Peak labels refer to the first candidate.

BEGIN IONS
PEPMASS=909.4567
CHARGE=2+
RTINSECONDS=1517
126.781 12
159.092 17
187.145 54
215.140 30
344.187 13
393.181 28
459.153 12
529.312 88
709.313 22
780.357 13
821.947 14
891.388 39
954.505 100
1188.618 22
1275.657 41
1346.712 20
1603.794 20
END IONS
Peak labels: 529.312: y4, 954.505: y8, 1188.618: y10, 1275.657: y11, 1346.712: y12, 1603.794: y14, 215.140: b2, 344.187: b3, 187.145: a2, 393.181: int(ASSF)
Top candidate: TIEQASSFPVNDPERK, 0.90
Chemical formula: C78H124N22O28
Bonds covered: 7 of 15
Protein: External NADH-ubiquinone oxidoreductase 2, mitochondrial (NDE2, Q07500)
Protein's organism: Saccharomyces cerevisiae
Measured neutral mass: 1816.899 Da
Residues whose order the peaks leave open: T1-I2, S7-F8, P9-D12, P13-K16

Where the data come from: The sample analysed here came from Saccharomyces cerevisiae. Recorded for this sample: material: mitochondria; genotype: fmp40 deletion; method: Orbitrap Exploris 480, DDA positive mode. enzyme=trypsin. These are HCD spectra.